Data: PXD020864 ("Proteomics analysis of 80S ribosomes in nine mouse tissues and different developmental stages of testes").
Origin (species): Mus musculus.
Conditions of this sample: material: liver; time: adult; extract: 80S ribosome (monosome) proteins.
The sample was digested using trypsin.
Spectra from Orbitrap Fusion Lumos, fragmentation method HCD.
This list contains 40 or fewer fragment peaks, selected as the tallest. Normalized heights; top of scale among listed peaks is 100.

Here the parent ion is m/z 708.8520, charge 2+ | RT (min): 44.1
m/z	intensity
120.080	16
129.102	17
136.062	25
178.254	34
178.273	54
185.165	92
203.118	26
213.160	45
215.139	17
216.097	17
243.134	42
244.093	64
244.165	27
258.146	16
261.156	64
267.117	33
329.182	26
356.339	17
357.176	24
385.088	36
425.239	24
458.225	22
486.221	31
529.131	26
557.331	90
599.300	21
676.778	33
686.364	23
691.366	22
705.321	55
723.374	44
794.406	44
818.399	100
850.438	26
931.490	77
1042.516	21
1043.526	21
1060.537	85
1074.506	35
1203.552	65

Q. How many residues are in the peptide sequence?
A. The peptide is 13 residues long.

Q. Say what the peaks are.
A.
- y2, 261.16
- y6, 705.32
- y7, 818.40
- y8, 931.49
- y9, 1060.54
- b3, 244.09
- b4, 357.18
- b5, 486.22
- b6, 599.30
- y1-H2O, 129.10
- y9-H2O, 1042.52
- a3, 216.10
- a4, 329.18
- a5, 458.23
- y9-H2O isotope, 1043.53

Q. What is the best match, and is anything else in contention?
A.
#1 GGEIEILNNTDNK (99%)

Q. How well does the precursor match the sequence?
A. The calculated m/z equals 708.8519; accordingly, the error equals +0.1 ppm.

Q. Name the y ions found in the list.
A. y2, y6, y7, y8 and y9.

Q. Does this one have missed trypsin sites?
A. None present.